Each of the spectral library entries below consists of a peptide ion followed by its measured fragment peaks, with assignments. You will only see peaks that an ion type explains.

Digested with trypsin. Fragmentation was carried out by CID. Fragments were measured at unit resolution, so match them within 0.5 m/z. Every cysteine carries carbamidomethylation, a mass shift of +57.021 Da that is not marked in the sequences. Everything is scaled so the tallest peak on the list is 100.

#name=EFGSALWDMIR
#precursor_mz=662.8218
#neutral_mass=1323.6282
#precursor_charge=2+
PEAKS
(288.1,8) y2
(419.1,13) y3
(474.0,37) b5-H2O
(475.0,9) b5-H2O isotope
(534.1,63) y4
(535.1,22) y4 isotope
(587.1,53) b6-H2O
(588.0,22) b6-H2O isotope
(605.1,15) b6
(653.5,16) prec-H2O++
(720.1,100) y5
(721.1,46) y5 isotope
(773.1,26) b7-H2O
(774.2,10) b7-H2O isotope
(791.1,9) b7
(833.1,33) y6
(834.1,19) y6 isotope
(904.2,19) y7
(1048.2,13) y9
Match confidence: very high

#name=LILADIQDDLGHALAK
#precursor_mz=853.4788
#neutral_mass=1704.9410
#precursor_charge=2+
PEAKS
(526.0,32) b5
(539.1,26) y5
(596.1,27) y6
(648.4,26) y12++
(709.2,40) y7
(740.4,94) y14++
(824.2,100) y8
(825.1,48) y8 isotope
(844.3,52) prec-H2O++
(939.1,27) y9
(1067.2,45) y10
(1068.3,33) y10 isotope
(1180.2,25) y11
Match confidence: very high

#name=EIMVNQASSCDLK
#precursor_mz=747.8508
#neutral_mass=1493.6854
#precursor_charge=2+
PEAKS
(356.0,26) b3-H2O
(374.0,21) b3
(455.0,24) b4-H2O
(535.0,22) y4
(622.1,50) y5
(626.5,48) y11++
(697.1,23) b6-H2O
(709.0,74) y6
(710.0,35) y6 isotope
(715.2,16) b6
(768.1,35) b7-H2O
(780.1,52) y7
(781.0,24) y7 isotope
(908.1,26) y8
(909.2,18) y8 isotope
(1022.1,100) y9
(1023.1,73) y9 isotope
(1121.2,34) y10
(1122.2,20) y10 isotope
Match confidence: very high